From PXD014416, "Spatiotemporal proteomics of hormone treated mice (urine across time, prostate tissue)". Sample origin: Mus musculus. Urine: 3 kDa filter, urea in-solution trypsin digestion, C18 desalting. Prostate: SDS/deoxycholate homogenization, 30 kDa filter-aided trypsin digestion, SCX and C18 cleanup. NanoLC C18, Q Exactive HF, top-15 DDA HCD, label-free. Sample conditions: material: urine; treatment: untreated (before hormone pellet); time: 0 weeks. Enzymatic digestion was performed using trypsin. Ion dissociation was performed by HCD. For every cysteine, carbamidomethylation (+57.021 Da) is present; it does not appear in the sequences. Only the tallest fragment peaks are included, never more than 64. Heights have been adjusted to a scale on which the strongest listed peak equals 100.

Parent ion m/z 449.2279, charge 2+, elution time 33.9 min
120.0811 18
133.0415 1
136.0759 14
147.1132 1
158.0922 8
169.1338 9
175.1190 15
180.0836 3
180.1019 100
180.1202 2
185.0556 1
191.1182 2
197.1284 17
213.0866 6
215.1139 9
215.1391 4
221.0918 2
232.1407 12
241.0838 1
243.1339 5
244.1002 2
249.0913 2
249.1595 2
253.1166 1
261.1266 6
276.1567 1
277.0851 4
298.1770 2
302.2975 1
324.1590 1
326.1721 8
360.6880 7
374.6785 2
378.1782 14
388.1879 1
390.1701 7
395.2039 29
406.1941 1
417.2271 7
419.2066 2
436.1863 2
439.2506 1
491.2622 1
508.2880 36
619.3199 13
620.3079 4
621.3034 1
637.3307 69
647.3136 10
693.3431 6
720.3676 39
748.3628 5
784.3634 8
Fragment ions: 136.0759 [imm Y]; 158.0922 [y1-NH3]; 175.1190 [y1]; 197.1284 [b2-CH4SO]; 215.1139 [y2-NH3]; 215.1391 [int(EL-CO)]; 221.0918 [int(YG)]; 232.1407 [y2]; 243.1339 [int(EL)]; 249.0913 [int(M(ox)E-CO)]; 261.1266 [b2]; 277.0851 [int(M(ox)E)]; 326.1721 [b3-CH4SO]; 378.1782 [y3-NH3]; 388.1879 [int(ELY-H2O)]; 390.1701 [b3]; 395.2039 [y3]; 406.1941 [int(ELY)]; 417.2271 [precursor-CH4SO++]; 491.2622 [y4-NH3]; 508.2880 [y4]; 619.3199 [y5-H2O]; 620.3079 [y5-NH3]; 637.3307 [y5]; 720.3676 [y6-CH4SO]; 784.3634 [y6]
Matches:
1) LM(ox)ELYGR, probability 99%
Mods: oxidation on M2
Share of listed intensity explained: 64%
Cleavages seen: 6 of 6
Cleavage: one end was not made by the enzyme
Order not fixed by the main ion series: none